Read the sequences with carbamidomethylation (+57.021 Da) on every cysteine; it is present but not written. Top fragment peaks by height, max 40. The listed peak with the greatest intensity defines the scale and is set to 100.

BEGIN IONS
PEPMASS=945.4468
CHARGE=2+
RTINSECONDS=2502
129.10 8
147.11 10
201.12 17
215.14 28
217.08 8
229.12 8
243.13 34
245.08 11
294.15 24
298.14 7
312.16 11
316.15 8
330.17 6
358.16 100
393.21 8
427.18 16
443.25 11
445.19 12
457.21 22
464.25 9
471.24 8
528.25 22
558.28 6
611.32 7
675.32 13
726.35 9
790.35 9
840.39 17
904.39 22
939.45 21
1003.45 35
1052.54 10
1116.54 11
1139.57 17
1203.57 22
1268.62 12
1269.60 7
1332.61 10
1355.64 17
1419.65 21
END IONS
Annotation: 147.11 y1 | 294.15 y2 | 457.21 y3 | 528.25 y4 | 675.32 y5 | 790.35 y6 | 904.39 y7 | 1003.45 y8 | 1116.54 y9 | 1203.57 y10 | 1332.61 y11 | 1419.65 y12 | 243.13 b2 | 358.16 b3 | 471.24 b4 | 558.28 b5 | 129.10 y1-18 | 393.21 y3-64 | 464.25 y4-64 | 611.32 y5-64 | 726.35 y6-64 | 840.39 y7-64 | 939.45 y8-64 | 1052.54 y9-64 | 1139.57 y10-64 | 1268.62 y11-64 | 1355.64 y12-64 | 215.14 a2 | 330.17 a3 | 443.25 a4 | 201.12 int. LS | 217.08 int. SE | 229.12 int. DL | 245.08 int. ED | 298.14 int. DLS-18 | 316.15 int. DLS | 445.19 int. EDLS
Peptide: LEDLSESIVNDFAYM(ox)K (0.99)
Intensity explained: 95%
Bond coverage: 14 of 15
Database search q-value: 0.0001
Protein: Transmembrane emp24 domain-containing protein 10 (TMED10, P49755)
Residues: 154-169
Taxon: Homo sapiens
Neutral mass: 1888.879 Da
Residues whose order the peaks leave open: L1-E2

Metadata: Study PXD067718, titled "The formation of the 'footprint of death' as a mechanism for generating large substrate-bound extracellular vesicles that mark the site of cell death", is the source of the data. Species: Homo sapiens. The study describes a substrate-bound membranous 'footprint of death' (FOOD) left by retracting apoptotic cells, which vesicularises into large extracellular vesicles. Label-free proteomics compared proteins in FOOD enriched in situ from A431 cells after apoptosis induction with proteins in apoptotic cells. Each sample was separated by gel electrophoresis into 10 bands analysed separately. Conditions of this sample: strain: A431; treatment: BH3-mimetic cocktail (ABT-737 plus S63845); dose: 2.5 µM ABT-737, 0.5 µM S63845. The protease used was trypsin. These are HCD spectra acquired on Orbitrap Eclipse.